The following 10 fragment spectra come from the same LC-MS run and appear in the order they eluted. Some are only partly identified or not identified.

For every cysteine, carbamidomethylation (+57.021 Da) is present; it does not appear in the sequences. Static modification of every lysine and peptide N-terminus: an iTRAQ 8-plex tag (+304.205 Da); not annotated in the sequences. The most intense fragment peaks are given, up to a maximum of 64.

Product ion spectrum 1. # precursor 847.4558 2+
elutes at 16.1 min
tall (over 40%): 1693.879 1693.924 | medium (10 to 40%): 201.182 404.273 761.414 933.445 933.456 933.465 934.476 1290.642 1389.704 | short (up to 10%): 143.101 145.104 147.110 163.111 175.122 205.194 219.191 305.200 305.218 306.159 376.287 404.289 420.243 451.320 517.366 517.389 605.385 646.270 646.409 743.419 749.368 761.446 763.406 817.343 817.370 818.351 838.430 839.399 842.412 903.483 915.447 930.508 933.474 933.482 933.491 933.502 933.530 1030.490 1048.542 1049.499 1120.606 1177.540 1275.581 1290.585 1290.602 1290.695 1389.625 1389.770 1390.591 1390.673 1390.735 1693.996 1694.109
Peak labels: y1 +R at 175.122, y7 at 749.368, y9 +PS at 933.465, y11 +ED at 1177.540, y12 +L at 1290.602, b2 +VL at 517.366, b3 +E at 646.409, b4 +D at 761.446, y9-18 at 915.447, y10-18 at 1030.490, b4-18 at 743.419, a1 at 376.287, parent-18^2+ at 838.430
Possible identities:
* VLEDPSSSSEALR, probability 0.90
Share of listed intensity explained: 14%
Precursor neutral mass: 1692.897 Da

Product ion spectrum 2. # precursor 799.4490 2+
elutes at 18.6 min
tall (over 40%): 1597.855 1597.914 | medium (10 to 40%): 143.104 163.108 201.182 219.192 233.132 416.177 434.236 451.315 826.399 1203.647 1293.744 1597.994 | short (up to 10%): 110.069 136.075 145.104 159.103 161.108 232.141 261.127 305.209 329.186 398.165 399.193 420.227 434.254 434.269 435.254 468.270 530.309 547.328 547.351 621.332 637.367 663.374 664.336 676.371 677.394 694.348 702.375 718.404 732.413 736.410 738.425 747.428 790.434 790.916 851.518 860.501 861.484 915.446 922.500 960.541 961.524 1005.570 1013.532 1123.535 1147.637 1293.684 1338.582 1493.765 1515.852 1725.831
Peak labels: y1 +K at 451.315, y4 +TGE at 738.425, y5 +I at 851.518, b1 +E at 434.254, b3 +IE at 676.371, b4 +A at 747.428, b5 +I at 860.501, b8 +TGE at 1147.637, parent at 1597.914, intact tag at 305.209
Possible identities:
* EIEAITGEK, probability 0.90
Share of listed intensity explained: 28%
Precursor neutral mass: 1596.883 Da

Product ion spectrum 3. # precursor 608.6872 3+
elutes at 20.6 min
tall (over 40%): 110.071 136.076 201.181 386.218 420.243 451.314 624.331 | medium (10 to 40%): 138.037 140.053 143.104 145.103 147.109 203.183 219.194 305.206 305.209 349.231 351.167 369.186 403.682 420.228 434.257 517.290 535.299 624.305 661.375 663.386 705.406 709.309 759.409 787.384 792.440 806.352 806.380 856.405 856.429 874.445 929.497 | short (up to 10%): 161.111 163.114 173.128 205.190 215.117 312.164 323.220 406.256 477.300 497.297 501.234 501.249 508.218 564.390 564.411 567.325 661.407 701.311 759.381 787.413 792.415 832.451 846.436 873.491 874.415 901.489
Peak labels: y1 +K at 451.314, y2 +L at 564.411, b1 +T at 406.256, b2 +A at 477.300, b4 +ID at 705.406, b5 +S at 792.440, b6 +H at 929.497, imm(H) at 110.071
Possible identities:
* TAIDSHAFLLK, probability 0.90
Share of listed intensity explained: 14%
Precursor neutral mass: 1823.040 Da

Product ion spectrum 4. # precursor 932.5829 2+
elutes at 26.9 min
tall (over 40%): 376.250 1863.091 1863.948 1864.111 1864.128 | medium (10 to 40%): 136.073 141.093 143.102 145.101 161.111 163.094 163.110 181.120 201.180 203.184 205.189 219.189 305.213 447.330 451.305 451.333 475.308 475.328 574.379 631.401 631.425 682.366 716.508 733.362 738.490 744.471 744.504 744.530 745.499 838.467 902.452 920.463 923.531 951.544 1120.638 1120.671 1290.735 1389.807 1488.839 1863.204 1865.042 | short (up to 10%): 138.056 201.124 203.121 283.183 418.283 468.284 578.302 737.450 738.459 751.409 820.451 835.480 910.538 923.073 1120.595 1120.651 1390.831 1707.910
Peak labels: y1 +K at 451.305, y4 +SSL at 738.459, y8 at 1120.651, y10 +GL at 1290.735, y11 +V at 1389.807, b1 +A at 376.250, b2 +V at 475.308, b3 +V at 574.379, b4 +G at 631.401, b5 +L at 744.504, y5-18 at 835.480, a2 at 447.330, parent at 1864.111
Possible identities:
* AVVGLPLGDSSLK, probability 0.90
Share of listed intensity explained: 25%
Precursor neutral mass: 1863.151 Da

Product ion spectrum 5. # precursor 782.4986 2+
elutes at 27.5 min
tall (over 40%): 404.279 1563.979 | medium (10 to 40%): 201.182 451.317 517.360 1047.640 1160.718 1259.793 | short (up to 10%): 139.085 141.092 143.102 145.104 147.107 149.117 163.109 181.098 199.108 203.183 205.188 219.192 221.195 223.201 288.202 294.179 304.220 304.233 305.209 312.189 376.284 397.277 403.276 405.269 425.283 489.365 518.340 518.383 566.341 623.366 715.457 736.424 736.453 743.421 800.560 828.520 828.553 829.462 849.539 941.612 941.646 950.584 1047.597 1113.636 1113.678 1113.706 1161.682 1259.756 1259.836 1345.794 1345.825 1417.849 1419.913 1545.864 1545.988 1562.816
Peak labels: y1 +K at 451.317, y2 +D at 566.341, y3 +G at 623.366, y4 +I at 736.453, y5 +I at 849.539, y6 +T at 950.584, y7 +P at 1047.640, y8 +L at 1160.718, b1 +V at 404.279, b2 +L at 517.360, b4 +PT at 715.457, b5 +I at 828.553, b6 +I at 941.646, b8 +GD at 1113.678, a1 at 376.284, a2 at 489.365, internal PT-18 at 181.098, internal PT at 199.108
Possible identities:
* VLPTIIGDK, probability 0.99
Share of listed intensity explained: 44%
Precursor neutral mass: 1562.983 Da

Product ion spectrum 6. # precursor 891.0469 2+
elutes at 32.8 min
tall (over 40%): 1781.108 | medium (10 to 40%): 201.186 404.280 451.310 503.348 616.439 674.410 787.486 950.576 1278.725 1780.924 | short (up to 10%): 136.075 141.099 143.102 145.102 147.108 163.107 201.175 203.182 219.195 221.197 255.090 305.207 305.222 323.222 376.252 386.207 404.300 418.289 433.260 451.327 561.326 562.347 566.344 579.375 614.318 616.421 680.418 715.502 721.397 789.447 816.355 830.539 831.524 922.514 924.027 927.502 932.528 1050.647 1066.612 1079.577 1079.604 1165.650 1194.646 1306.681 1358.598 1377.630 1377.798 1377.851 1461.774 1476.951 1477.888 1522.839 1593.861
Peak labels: y1 +K at 451.310, y2 +Q at 579.375, y3 +T at 680.418, y7 at 1066.612, y8 +V at 1165.650, y10 +VL at 1377.851, b1 +V at 404.280, b2 +V at 503.348, b3 +L at 616.439, b4 +V at 715.502, b5 +D at 830.539, y2-17 at 562.347
Possible identities:
* VVLVDSLATQK, probability 0.99
Share of listed intensity explained: 21%
Precursor neutral mass: 1780.079 Da

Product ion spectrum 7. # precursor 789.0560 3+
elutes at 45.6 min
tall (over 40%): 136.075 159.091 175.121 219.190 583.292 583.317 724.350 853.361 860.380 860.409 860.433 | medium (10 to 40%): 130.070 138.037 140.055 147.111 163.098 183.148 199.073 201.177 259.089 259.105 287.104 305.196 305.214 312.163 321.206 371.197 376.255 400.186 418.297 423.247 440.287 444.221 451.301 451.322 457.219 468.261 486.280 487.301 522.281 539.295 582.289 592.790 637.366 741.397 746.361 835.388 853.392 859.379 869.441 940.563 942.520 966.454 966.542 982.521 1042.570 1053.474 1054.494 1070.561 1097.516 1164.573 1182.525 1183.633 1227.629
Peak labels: y1 +R at 175.121, y7 at 724.350, y8 +E at 853.392, y9 +L at 966.454, y11 +ES at 1182.525, b2 +YD at 583.292, b3 +Y at 746.361, b4 +N at 860.409, b6 +PL at 1070.561, b7 +L at 1183.633, a1 at 440.287, imm(Y) at 136.075, intact tag at 305.214
Possible identities:
* YDYNPLLESLEGNTGYGR, probability 0.99
Share of listed intensity explained: 29%
Precursor neutral mass: 2364.146 Da

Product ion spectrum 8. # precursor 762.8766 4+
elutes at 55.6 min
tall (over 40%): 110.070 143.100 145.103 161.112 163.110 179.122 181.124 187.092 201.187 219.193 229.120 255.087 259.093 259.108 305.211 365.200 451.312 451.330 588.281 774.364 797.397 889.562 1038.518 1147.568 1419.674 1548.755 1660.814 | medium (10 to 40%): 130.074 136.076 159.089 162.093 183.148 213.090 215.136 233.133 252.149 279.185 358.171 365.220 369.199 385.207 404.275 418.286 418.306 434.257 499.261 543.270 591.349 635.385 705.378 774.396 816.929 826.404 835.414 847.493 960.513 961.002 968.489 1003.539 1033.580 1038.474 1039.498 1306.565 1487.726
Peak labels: y1 +K at 451.312, y5 at 889.562, b1 +E at 434.257, intact tag at 305.211
Possible identities:
* EM[Oxidation]GPDVMSVEDFMNSGLPLLDK, probability 0.25
* EMGPDVM[Oxidation]SVEDFMNSGLPLLDK, probability 0.20
* EMGPDVMSVEDFM[Oxidation]NSGLPLLDK, probability 0.10
* anything else, probability 0.45
Precursor neutral mass: 3047.477 Da

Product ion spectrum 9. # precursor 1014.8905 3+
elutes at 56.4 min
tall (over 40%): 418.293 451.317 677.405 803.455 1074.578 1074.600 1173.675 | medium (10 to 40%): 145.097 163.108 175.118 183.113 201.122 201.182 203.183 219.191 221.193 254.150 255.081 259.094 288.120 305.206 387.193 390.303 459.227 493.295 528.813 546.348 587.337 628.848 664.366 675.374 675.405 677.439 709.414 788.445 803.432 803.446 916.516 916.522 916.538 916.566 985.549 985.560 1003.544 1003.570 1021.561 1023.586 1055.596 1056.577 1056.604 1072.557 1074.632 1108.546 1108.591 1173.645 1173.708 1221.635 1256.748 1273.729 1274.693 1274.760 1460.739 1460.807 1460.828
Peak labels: y1 +K at 451.317, y3 +PE at 677.405, y6 +TNE at 1021.561, y7 +S at 1108.591, b1 +I at 418.293, b2 +Q at 546.348, b3 +E at 675.405, b4 +Q at 803.455, b5 +L at 916.538, b6 +S at 1003.570, b7 +A at 1074.600, b8 +V at 1173.675, b11 +TAD at 1460.807, y4-18 at 788.445, y6-18 at 1003.544, b6-18 at 985.560, b7-18 at 1056.604, a1 at 390.303, internal LS-18 at 183.113, internal LS at 201.122, internal TAD at 288.120
Possible identities:
* IQEQLSAVTADMVMLSTNEPEK, probability 0.99
Share of listed intensity explained: 45%
Precursor neutral mass: 3041.650 Da

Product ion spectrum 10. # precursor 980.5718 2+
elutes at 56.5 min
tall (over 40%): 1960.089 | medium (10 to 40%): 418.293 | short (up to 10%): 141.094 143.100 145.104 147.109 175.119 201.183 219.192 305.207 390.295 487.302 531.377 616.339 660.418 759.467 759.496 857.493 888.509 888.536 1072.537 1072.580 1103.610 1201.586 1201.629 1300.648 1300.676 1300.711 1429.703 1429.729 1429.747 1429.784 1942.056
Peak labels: y1 +R at 175.119, y4 +ALQ at 487.302, y5 +E at 616.339, y7 +LQ at 857.493, y9 +SQ at 1072.580, y10 +E at 1201.629, y11 +V at 1300.676, y12 +E at 1429.729, b1 +I at 418.293, b2 +L at 531.377, b3 +E at 660.418, b4 +V at 759.496, b5 +E at 888.536, b7 +SQ at 1103.610, a1 at 390.295
Possible identities:
* ILEVESQLQEALQR, probability 0.99
Share of listed intensity explained: 28%
Precursor neutral mass: 1959.129 Da

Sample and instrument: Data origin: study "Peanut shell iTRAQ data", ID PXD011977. Sample source (organism): Arachis hypogaea. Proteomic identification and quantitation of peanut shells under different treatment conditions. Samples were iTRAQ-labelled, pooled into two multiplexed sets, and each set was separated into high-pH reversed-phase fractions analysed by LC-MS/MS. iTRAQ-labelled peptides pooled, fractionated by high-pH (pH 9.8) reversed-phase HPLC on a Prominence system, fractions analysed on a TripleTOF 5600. Recorded for this sample: run type: fraction series; material: shell; extract: high-pH reversed-phase peptide fraction; itraq channels: mixed treatment conditions. Proteolytic enzyme: trypsin. Data were collected on TripleTOF 5600.